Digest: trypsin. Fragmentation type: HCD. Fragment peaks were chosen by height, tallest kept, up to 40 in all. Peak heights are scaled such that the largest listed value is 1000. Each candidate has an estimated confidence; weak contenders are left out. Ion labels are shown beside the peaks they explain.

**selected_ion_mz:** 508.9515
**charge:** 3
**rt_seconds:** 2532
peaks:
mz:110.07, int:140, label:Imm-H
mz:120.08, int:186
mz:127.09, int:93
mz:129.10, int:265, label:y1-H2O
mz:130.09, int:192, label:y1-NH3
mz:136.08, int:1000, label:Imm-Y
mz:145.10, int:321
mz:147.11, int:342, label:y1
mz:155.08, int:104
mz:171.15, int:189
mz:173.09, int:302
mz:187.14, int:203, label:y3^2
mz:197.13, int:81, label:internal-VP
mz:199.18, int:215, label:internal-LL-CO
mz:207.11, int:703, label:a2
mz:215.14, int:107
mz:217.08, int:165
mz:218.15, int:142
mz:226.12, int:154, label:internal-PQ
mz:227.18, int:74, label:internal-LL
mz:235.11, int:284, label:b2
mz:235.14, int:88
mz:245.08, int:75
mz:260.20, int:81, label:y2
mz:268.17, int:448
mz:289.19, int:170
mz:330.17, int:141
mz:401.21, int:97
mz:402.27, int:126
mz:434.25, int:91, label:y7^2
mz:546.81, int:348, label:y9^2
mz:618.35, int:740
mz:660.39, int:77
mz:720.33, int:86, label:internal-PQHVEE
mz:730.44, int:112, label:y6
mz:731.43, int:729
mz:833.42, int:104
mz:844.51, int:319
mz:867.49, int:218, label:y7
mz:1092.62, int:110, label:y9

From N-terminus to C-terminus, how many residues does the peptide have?
Number of residues: 13.

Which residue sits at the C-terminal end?
Lysine, written K.

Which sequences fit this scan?
AYVVPQHVEELLK
Chance of being right: 99%
Lower-ranked matches: none
Apparently also in the isolation window: ATLLSELAAK (2+, m/z 508.80): 173.09 b2; 218.15 y2; 289.19 y3; 402.27 y4; 618.35 y6; 731.43 y7; 844.51 y8